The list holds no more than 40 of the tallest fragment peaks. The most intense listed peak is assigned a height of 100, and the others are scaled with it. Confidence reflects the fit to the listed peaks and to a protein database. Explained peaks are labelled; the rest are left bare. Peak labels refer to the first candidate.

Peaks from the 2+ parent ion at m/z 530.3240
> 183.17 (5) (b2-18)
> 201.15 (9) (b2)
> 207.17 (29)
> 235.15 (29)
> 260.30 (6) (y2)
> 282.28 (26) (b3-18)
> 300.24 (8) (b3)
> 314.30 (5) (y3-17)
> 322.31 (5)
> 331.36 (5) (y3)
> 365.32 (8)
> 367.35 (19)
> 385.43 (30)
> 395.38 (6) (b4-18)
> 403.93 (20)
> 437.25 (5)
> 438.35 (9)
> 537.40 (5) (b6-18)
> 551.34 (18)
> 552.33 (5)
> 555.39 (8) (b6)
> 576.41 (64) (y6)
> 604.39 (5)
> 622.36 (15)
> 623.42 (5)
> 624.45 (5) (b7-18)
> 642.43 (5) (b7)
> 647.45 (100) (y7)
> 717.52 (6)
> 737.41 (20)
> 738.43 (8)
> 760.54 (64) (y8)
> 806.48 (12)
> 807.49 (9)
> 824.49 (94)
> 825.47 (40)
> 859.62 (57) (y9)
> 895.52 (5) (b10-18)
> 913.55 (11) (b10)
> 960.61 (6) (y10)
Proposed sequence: VTVLAASSALK
Estimated confidence: confident
Other candidates: none
Chemical formula: C47H86N12O15; Intensity explained: 51%; Residues the ladder does not order: none

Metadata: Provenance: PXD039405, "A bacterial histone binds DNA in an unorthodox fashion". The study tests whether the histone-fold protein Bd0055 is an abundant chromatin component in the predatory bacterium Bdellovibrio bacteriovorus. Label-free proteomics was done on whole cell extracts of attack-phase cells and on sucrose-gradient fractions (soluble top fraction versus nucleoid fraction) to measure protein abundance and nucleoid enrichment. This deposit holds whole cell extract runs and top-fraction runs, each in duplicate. Experimental condition: organism: Bdellovibrio bacteriovorus; material: cells; extract: sucrose gradient top fraction (soluble cytosolic proteins); method: LTQ Orbitrap Velos, CID, 120 min stepped gradient. Peptides were generated by digestion with trypsin. For these spectra the fragmentation method was CID. Fragments were measured at unit resolution, so match them within 0.5 m/z.